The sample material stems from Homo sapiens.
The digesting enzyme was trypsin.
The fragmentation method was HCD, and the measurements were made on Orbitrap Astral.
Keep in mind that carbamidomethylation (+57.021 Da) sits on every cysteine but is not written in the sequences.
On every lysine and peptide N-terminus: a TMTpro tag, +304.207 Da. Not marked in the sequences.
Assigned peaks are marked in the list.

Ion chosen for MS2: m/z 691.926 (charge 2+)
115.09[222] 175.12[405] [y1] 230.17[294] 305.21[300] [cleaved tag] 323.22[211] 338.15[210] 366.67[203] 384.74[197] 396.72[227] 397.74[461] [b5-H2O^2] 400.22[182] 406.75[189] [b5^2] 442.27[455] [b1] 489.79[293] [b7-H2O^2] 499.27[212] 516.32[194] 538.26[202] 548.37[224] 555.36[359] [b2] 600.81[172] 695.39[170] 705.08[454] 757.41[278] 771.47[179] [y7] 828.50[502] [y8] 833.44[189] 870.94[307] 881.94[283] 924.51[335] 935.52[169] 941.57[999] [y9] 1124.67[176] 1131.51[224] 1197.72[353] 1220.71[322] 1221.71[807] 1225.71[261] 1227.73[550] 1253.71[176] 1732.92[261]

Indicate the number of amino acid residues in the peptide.
The peptide has 10 residues.

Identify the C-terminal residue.
R, that is, arginine.

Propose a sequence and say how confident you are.
HLGVTPSVIR - 95%

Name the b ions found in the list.
b1, b2 and b5.